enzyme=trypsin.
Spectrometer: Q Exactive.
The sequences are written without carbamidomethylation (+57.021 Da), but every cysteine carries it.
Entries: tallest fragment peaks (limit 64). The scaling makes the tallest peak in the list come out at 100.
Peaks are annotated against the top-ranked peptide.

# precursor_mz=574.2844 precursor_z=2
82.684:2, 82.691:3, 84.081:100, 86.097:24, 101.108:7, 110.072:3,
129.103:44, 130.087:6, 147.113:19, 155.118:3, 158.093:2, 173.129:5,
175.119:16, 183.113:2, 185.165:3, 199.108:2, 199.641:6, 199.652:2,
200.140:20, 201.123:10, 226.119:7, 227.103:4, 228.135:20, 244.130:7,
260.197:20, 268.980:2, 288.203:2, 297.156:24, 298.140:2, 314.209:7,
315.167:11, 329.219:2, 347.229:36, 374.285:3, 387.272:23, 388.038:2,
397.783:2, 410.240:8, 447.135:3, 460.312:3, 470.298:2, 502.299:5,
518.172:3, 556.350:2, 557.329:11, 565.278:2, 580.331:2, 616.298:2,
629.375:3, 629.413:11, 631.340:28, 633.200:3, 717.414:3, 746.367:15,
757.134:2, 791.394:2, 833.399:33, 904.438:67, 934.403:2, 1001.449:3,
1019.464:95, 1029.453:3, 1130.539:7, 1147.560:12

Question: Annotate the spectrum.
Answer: 175.119 (y1), 288.203 (y2), 387.272 (y3), 502.299 (y4), 631.340 (y5), 746.367 (y6), 833.399 (y7), 904.438 (y8), 1019.464 (y9), 244.130 (b2), 315.167 (b3), 158.093 (y1-NH3), 1001.449 (y9-H2O), 226.119 (b2-H2O), 227.103 (b2-NH3), 297.156 (b3-H2O), 298.140 (b3-NH3), 101.108 (a1), 565.278 (precursor-H2O++), 1147.560 (precursor), 447.135 (internal SDED), 84.081 (Imm-K-NH3), 86.097 (Imm-L/I)

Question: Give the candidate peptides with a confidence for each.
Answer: KDASDEDVLR - very strong, 99%

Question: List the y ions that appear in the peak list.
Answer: y1, y2, y3, y4, y5, y6, y7, y8 and y9.

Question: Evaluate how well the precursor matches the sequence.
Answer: The m/z calculates to 574.2831, so the error is +2.2 ppm.

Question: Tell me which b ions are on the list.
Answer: b2 and b3.